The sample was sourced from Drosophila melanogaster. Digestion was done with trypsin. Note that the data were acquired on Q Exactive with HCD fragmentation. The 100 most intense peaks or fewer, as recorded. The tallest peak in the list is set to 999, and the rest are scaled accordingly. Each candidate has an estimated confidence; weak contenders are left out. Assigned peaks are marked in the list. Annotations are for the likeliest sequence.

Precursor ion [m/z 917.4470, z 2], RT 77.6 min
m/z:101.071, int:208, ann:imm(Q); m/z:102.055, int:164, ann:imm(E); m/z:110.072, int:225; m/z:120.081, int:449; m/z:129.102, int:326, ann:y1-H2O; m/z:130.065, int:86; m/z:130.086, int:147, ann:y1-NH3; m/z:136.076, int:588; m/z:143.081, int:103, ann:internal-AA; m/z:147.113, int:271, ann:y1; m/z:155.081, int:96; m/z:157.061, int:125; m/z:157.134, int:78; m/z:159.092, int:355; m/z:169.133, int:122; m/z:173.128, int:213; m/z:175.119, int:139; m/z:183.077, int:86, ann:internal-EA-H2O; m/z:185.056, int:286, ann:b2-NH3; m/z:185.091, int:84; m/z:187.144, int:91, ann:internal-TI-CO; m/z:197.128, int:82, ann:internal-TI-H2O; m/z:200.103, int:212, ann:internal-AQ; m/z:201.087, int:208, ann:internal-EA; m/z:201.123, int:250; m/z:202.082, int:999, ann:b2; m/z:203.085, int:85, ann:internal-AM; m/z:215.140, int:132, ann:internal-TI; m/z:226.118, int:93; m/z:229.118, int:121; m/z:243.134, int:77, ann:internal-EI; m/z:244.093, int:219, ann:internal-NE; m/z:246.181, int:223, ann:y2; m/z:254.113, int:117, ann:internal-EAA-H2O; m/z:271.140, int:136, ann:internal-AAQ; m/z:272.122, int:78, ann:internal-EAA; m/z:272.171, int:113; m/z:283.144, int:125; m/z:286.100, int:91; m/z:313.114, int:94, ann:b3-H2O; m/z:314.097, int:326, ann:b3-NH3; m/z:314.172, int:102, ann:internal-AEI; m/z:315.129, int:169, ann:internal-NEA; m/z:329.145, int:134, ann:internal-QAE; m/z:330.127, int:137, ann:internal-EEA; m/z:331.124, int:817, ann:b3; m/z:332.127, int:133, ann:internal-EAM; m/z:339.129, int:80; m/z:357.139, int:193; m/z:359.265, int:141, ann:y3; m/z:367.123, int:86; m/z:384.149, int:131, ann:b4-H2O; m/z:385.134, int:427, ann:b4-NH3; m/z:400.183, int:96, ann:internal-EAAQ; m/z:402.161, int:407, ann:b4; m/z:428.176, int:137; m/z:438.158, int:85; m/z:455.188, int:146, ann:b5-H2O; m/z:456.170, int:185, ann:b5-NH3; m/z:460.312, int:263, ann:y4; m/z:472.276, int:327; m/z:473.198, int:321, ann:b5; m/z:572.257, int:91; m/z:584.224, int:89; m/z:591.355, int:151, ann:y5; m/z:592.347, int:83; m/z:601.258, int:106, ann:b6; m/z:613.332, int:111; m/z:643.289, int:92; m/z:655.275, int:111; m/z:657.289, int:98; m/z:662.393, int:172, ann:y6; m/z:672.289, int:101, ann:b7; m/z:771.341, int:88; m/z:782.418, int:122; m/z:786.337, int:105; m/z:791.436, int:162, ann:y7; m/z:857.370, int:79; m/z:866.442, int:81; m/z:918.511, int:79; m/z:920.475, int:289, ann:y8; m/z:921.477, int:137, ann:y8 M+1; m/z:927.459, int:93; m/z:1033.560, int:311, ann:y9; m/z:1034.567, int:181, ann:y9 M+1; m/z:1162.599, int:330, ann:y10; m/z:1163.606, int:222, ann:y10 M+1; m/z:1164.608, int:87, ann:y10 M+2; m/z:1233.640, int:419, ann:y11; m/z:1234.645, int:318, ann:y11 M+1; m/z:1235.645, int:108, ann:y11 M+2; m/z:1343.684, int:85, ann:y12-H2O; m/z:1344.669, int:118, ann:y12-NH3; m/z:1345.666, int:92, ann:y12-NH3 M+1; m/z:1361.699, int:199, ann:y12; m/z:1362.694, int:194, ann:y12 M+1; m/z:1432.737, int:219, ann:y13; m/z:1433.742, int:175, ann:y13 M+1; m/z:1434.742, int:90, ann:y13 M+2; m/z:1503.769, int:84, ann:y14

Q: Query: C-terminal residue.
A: Lysine, K.

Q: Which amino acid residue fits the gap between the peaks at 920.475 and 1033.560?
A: A difference of 113.085 is observed; it matches leucine or isoleucine (L/I), residue mass 113.084.

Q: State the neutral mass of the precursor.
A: The calculation (m/z − 1.00728) × 2 returns 1832.879 Da.

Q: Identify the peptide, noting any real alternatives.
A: SNEAAQAEIEEAMTIVK - confident

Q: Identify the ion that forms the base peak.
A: The peak at m/z 202.082 is assigned to b2, which represents the first 2 residues (SN), charge 1+.

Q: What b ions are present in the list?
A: b2, b3, b4, b5, b6 and b7.

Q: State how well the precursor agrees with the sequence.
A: Against the calculated m/z of 917.4486, the error is -1.7 ppm.